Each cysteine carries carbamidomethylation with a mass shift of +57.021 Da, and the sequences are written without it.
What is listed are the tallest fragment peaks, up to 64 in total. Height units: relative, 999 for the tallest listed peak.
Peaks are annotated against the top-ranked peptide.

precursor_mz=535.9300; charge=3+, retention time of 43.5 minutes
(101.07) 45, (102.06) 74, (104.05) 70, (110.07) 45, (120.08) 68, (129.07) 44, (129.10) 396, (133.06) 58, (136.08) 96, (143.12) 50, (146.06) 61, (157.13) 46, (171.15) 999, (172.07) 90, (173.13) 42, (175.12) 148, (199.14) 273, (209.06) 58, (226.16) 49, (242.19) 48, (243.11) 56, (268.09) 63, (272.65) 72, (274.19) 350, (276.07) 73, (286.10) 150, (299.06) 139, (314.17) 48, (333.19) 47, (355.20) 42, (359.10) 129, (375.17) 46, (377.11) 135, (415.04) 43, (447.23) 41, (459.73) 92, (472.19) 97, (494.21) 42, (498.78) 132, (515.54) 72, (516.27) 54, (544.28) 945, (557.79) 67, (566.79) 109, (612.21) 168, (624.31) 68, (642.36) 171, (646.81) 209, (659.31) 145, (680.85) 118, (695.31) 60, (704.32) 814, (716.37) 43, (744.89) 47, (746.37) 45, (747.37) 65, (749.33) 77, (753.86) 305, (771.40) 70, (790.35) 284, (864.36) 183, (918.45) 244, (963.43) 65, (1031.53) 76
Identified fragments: 175.12: y(1) | 333.19: y(3) | 447.23: y(4) | 544.28: y(5) | 272.65: y(5)^2+ | 659.31: y(6) | 790.35: y(7) | 918.45: y(8) | 459.73: y(8)^2+ | 1031.53: y(9) | 516.27: y(9)^2+ | 566.79: y(10)^2+ | 646.81: y(11)^2+ | 704.32: y(12)^2+ | 753.86: y(13)^2+ | 199.14: b(2) | 314.17: b(3) | 557.79: y(10)-H2O^2+ | 695.31: y(12)-H2O^2+ | 171.15: a(2) | 242.19: int IK | 276.07: int DC | 359.10: int DCT-H2O | 375.17: int CTI | 377.11: int DCT | 104.05: immonium M
Candidate: VVDCTIKMDPNTGR - 99%
PTMs: only the fixed ones
Precursor error: +1.9 ppm
Cleavages seen: 12 of 13
Protein match: Heterogeneous nuclear ribonucleoprotein A/B (HNRNPAB, Q99729)
Precursor neutral mass: 1604.768 Da

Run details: The sample comes from Homo sapiens. The sample: strain: K562; material: nuclear fraction; extract: total protein; method: nanoLC-MS/MS Q Exactive Plus, data-dependent. Fragmented by HCD.